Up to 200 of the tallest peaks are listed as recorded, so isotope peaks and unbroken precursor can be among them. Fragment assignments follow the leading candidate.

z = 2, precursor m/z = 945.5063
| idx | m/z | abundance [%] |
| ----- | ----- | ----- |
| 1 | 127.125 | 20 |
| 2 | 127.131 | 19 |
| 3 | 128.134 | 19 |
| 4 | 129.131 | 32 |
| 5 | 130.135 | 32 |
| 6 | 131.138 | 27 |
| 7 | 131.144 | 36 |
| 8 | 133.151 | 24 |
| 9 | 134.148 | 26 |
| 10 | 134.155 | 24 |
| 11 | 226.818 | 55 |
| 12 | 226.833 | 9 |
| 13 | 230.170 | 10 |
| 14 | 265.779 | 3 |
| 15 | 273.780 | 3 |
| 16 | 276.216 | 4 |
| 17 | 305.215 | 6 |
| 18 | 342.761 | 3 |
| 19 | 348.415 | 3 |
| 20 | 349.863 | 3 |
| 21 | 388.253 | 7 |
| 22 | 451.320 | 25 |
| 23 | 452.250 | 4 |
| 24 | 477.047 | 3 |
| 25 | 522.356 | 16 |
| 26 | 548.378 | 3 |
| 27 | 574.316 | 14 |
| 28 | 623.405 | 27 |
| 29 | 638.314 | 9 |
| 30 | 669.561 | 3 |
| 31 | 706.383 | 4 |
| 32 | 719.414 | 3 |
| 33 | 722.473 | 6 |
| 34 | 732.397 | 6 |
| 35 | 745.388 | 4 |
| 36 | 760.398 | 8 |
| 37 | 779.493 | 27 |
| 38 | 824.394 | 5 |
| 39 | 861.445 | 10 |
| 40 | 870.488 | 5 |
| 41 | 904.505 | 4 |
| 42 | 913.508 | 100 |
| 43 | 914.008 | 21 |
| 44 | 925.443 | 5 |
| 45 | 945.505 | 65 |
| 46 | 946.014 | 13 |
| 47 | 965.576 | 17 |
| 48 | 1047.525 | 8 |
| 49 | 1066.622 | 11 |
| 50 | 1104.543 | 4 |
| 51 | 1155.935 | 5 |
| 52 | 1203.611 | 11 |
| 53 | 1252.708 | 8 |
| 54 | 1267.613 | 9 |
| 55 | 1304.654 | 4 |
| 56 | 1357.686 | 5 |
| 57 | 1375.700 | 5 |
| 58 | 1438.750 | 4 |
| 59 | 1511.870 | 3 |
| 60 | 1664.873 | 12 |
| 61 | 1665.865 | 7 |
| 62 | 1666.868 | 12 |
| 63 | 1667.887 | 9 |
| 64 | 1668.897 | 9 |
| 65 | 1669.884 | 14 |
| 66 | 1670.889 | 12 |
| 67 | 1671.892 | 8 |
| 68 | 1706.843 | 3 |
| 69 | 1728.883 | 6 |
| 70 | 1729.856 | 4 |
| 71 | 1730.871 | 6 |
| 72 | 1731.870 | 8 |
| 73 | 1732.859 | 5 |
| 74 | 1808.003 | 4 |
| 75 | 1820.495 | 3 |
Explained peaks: y1 451.320, y2 522.356, y3 623.405, y4 722.473, y5 779.493, y6 965.576, y7 1066.622, y8 1252.708, b1 452.250, b3 638.314, b4 824.394, b5 925.443, b8 1267.613, b3-CH4SO 574.316, b4-CH4SO 760.398, b5-CH4SO 861.445, b6-CH4SO 1047.525, b7-CH4SO 1104.543, b8-CH4SO 1203.611, b9-CH4SO 1304.654, b10-CH4SO 1375.700, parent-CH4SO(2+) 913.508, parent(2+) 945.505, tag ion 305.215, reporter ion 127.125, reporter ion 127.131, reporter ion 128.134, reporter ion 129.131, reporter ion 130.135, reporter ion 131.138, reporter ion 131.144, reporter ion 133.151, reporter ion 134.148, reporter ion 134.155, parent-CH4SO(2+) iso1 914.008, parent(2+) iso1 946.014
Peptide call: (tmtpro)-M(ox)GEWTWGVTAK(tmtpro) - secure, 99%
Formula: C74[13C]14H134N16[15N]4O23S
Cleavages seen: 9 of 10
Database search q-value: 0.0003
Species: Bdellovibrio bacteriovorus

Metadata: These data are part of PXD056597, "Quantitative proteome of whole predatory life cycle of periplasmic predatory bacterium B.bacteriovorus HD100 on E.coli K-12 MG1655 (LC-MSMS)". The sample analysed here came from Bdellovibrio bacteriovorus HD100. Conditions of this sample: strain: HD100 and K-12 MG1655; material: cell pellet; genotype: wild type; medium: Ca/HEPES buffer. The digestion used trypsin. The spectra were recorded on Orbitrap Fusion Lumos.